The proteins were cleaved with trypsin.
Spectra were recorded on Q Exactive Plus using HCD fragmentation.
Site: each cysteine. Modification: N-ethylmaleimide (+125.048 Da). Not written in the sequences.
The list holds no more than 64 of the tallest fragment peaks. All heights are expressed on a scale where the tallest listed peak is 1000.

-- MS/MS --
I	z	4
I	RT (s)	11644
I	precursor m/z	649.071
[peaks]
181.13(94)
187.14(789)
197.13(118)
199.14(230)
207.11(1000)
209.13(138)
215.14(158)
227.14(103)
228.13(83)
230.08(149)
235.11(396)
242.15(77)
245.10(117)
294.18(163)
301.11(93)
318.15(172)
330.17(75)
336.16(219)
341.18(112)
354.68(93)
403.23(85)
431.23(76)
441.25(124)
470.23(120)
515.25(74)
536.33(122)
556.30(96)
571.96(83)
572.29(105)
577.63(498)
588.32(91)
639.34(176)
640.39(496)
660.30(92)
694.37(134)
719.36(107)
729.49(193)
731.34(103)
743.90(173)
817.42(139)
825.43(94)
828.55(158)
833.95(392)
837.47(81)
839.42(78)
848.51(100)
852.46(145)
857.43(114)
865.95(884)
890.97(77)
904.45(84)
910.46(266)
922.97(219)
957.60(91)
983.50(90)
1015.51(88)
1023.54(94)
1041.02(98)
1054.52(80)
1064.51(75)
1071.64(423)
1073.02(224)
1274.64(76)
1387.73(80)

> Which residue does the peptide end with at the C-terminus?
K, that is, lysine.

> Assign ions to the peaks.
187.14  TI-28 internal
197.13  TI-18 internal
207.11  a2
215.14  TI internal
228.13  LN internal
230.08  DN internal
235.11  b2
245.10  PM(ox) internal
294.18  y2
301.11  DNA internal
318.15  b3-18
330.17  TID internal
336.16  b3
354.68  y5-17^2
431.23  b4-18
441.25  y3
572.29  y9-17^2
577.63  y14^3
588.32  y4
660.30  b6-18
694.37  y11^2
731.34  b7-18
743.90  y12^2
817.42  y13^2
833.95  y14-64^2
839.42  y6
857.43  y14-17^2
865.95  y14^2
890.97  y15-64^2
910.46  y7
922.97  y15^2
983.50  y17-64^2
1015.51  y17^2
1023.54  y8
1041.02  y18-64^2
1064.51  y18-17^2
1073.02  y18^2
1274.64  y10
1387.73  y11

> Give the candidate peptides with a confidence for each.
1. AYTIDNANPM(ox)VLNHLANHFFFK | 99%

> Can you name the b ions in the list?
b2 and b3.

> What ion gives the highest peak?
The ion a2 accounts for m/z 207.11: the first 2 residues (AY), charge 1+, minus CO.

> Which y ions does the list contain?
y2, y3, y4, y6, y7, y8, y10, y11, y12, y13, y14, y15, y17 and y18.

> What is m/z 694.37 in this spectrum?
m/z 694.37 is y11^2: the last 11 residues (LNHLANHFFFK), charge 2+.